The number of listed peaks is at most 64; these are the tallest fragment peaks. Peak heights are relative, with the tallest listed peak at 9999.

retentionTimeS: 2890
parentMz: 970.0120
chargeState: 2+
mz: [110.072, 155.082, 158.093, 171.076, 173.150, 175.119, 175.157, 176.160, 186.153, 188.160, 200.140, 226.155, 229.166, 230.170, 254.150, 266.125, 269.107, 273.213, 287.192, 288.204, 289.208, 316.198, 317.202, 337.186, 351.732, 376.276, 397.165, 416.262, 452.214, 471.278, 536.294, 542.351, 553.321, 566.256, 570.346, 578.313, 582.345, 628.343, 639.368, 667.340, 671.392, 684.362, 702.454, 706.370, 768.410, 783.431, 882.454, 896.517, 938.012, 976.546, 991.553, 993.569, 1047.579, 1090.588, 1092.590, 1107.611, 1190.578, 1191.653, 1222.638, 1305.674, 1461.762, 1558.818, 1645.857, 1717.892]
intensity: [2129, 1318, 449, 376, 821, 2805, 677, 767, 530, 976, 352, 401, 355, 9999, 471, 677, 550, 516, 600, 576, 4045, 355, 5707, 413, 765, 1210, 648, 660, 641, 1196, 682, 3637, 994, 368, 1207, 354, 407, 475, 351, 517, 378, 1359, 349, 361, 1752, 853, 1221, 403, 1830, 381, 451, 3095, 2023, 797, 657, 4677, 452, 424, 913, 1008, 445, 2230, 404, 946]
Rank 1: (tmt)-SPGVM(ox)DNPLVMHQLR
Assignment confidence: very high
Precursor mass error: +3.9 ppm; Backbone bonds with an ion: 13 of 14; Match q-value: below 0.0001; Protein match: Myosin-7 (Myh7, Q91Z83); Protein's organism: Mus musculus
Labelled peaks: 110.072 immonium H, 155.082 int. PG, 158.093 y1-NH3, 175.119 y1, 230.170 whole tag, 254.150 int. PGV, 266.125 int. HQ, 269.107 int. MH, 288.204 y2, 289.208 a1, 317.202 b1, 397.165 int. MHQ, 416.262 y3, 471.278 b3, 536.294 y4-NH3, 542.351 a4, 553.321 y4, 570.346 b4, 578.313 int. PLVMH, 667.340 y5-NH3, 684.362 y5, 706.370 int. PLVMHQ, 768.410 b6-CH4SO, 783.431 y6, 882.454 b7-CH4SO, 896.517 y7, 938.012 precursor-CH4SO^2+, 976.546 y8-NH3, 993.569 y8, 1090.588 y9-NH3, 1092.590 b9-CH4SO, 1107.611 y9, 1191.653 b10-CH4SO, 1222.638 y10, 1305.674 y11-CH4SO, 1461.762 y13-CH4SO, 1558.818 y14-CH4SO

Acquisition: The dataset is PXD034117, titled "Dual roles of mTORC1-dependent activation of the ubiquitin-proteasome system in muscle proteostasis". The sample originates from Mus musculus. Experimental condition: material: skeletal muscle. Digestion of the proteins employed trypsin. What were the spectra measured on? Q Exactive HF.